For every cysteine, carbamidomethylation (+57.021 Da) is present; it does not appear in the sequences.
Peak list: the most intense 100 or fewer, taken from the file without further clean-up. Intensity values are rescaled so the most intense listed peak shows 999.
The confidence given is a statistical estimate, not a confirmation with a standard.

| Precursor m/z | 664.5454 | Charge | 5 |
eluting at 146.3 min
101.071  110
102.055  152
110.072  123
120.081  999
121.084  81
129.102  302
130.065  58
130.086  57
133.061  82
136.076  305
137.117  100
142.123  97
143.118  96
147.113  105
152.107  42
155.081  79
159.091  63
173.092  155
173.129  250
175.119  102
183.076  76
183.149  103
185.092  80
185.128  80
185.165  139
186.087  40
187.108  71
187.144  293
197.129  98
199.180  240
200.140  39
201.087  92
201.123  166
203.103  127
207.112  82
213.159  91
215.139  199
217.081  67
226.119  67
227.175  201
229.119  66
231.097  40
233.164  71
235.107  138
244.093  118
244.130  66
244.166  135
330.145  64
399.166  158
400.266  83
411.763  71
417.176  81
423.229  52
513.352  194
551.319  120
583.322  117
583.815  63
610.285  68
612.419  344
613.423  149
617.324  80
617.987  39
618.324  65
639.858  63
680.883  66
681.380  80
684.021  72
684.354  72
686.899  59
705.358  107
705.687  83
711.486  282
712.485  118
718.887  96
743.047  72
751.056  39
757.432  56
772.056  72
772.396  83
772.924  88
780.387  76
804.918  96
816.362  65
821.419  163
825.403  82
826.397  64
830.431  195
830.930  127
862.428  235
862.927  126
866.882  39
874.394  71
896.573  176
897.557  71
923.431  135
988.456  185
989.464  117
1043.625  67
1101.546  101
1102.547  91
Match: LTESSVHDFKTEDQEVITTDFGQVVLRPK, 0.99
Intensity explained: 39%; Cleavages seen: 11 of 28; Protein: Sickle tail protein homolog (KIAA1217, Q5T5P2); Protein positions: 1325-1353; Organism: Homo sapiens; Order taken from the database: L1-T2, E3-V16, T18-D20, G22-Q23
Peak labels:
147.113: y1 +K
244.166: y2 +P
400.266: y3 +R
513.352: y4 +L
612.419: y5 +V
711.486: y6 +V
896.573: y8 +GQ
1043.625: y9 +F
680.883: y12++ +TTD
215.139: b2 +LT
923.431: b16++
129.102: y1-H2O
130.086: y1-NH3
411.763: y7-NH3++
197.129: b2-H2O
187.144: a2
830.431: p++++
101.071: immonium Q
102.055: immonium E
110.072: immonium H
120.081: immonium F
121.084: immonium F 13C
613.423: y5 13C
681.380: y12++ 13C
712.485: y6 13C

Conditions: Taxonomy: Homo sapiens. Recorded for this sample: material: breast tumour tissue (FFPE) spiked with super-SILAC mix. Digestion of the proteins employed trypsin. Fragment ions were generated by HCD.